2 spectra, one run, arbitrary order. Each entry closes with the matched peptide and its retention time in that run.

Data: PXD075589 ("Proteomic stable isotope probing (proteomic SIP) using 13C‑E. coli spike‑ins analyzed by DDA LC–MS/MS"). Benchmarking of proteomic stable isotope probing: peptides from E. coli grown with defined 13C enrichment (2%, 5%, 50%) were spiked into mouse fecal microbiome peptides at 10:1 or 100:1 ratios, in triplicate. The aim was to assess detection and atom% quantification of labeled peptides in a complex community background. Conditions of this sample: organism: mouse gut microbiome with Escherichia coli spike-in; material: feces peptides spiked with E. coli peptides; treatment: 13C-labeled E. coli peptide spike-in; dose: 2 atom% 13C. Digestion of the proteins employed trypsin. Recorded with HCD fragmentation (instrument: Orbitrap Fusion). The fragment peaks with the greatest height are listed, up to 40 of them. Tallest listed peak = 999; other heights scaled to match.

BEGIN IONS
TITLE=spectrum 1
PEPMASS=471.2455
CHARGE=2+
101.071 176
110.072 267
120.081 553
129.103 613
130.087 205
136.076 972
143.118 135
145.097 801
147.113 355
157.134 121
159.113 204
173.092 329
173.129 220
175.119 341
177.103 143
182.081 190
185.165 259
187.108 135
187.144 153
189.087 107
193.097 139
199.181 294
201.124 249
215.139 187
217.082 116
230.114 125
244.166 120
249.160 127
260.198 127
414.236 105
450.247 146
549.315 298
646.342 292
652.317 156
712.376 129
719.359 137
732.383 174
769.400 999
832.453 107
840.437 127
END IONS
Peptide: TAGYVQFR (confidence 99%)
Peak annotations: [(175.119, "y1"), (450.247, "y3"), (549.315, "y4"), (712.376, "y5"), (769.400, "y6"), (840.437, "y7"), (173.092, "b2"), (230.114, "b3"), (145.097, "a2"), (101.071, "Q immonium"), (120.081, "F immonium"), (136.076, "Y immonium")]
RT (min): 21.1

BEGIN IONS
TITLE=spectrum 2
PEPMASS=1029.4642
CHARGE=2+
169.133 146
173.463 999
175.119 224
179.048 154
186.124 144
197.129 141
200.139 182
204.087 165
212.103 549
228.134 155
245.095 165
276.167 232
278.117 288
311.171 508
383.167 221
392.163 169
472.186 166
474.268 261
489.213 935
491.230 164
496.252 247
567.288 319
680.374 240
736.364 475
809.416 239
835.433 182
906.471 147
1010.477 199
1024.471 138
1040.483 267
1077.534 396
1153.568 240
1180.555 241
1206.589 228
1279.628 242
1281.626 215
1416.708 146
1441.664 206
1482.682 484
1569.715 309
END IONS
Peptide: SASHIALEC[Carbamidomethyl]ALQC[Carbamidomethyl]QPNVC[Carbamidomethyl] (confidence 99%)
Peak annotations: [(179.048, "y1"), (278.117, "y2"), (392.163, "y3"), (489.213, "y4"), (383.167, "b4"), (496.252, "b5"), (567.288, "b6"), (680.374, "b7"), (809.416, "b8"), (1040.483, "b10"), (1153.568, "b11"), (1281.626, "b12"), (1441.664, "b13"), (1569.715, "b14"), (472.186, "y4-17"), (311.171, "internal PNV")]
RT (min): 47.5